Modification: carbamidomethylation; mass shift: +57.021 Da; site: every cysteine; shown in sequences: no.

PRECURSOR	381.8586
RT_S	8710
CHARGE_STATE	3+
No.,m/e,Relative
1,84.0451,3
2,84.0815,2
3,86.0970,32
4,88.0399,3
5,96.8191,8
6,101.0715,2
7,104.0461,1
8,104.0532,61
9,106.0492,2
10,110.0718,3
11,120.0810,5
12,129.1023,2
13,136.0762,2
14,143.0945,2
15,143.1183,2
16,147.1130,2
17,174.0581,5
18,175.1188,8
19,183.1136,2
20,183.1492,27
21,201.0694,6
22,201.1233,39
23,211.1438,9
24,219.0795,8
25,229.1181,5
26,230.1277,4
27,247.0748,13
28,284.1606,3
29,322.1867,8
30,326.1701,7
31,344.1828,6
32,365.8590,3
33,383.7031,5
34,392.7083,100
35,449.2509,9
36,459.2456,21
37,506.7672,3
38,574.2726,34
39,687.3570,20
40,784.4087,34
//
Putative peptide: MDLPIDHFR
Certainty: very strong
Chemical formula: C51H78N14O14S; Error: -0.3 ppm; Share of listed intensity explained: 90%; Measured neutral mass: 1142.554 Da; Order taken from the database: none
Peak annotations:
mz,ion
175.1188,y1
322.1867,y2
459.2456,y3
230.1277,y3(2+)
574.2726,y4
687.3570,y5
344.1828,y5(2+)
784.4087,y6
392.7083,y6(2+)
449.2509,y7(2+)
506.7672,y8(2+)
247.0748,b2
383.7031,y6-H2O(2+)
219.0795,a2
183.1492,int LP-CO
201.1233,int DL-CO
211.1438,int LP
229.1181,int DL
326.1701,int DLP
86.0970,immonium L/I
88.0399,immonium D
104.0532,immonium M
110.0718,immonium H
120.0810,immonium F

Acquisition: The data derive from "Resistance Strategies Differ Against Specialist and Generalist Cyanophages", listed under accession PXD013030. The sample: organism: Synechococcus; treatment: uninfected. Cleavage enzyme: trypsin. Fragmentation by HCD; spectra measured on Q Exactive.